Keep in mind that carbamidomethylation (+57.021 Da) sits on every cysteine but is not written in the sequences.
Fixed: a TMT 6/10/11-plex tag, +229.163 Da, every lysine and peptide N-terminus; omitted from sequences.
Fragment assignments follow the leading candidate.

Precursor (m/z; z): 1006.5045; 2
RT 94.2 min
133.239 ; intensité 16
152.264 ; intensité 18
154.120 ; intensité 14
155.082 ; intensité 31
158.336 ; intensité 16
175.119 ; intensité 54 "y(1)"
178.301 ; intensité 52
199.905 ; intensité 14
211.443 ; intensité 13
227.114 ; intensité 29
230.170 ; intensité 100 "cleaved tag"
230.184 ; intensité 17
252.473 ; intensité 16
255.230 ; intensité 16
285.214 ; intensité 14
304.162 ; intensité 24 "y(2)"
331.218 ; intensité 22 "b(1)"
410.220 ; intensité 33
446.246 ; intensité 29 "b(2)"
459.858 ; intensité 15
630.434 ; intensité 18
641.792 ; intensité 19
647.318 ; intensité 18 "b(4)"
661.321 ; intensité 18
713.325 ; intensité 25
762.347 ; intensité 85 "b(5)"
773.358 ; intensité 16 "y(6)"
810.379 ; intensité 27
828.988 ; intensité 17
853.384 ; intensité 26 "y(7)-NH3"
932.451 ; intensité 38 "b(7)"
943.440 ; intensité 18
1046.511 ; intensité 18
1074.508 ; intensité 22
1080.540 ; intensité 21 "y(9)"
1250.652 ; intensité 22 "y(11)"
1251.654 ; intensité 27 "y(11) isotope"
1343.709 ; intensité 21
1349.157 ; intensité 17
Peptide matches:
#1 TDSNDLGPLPPGWEER	0.99
Formula: C85[13C]4H135N22[15N]O30 | Bonds covered: 8 of 15 | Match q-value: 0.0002 | Protein's organism: Mus musculus | Measured neutral mass: 2010.994 Da | Order not fixed by the main ion series: S3-N4, L6-G7, P8-P10, P11-E14

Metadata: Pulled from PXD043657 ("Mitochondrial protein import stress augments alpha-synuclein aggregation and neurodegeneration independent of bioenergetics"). Derived from Mus musculus. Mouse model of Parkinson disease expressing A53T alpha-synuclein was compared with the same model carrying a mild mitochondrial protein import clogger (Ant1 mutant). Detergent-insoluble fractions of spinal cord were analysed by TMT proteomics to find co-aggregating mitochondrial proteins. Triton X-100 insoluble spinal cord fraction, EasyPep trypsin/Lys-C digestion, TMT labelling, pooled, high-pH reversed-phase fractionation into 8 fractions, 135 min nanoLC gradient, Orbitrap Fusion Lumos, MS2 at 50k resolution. Recorded for this sample: material: spinal cord, Triton X-100 insoluble fraction; extract: 0.5% Triton X-100 insoluble fraction. The protein sample was treated with trypsin for digestion. Spectra were acquired on Orbitrap Fusion Lumos.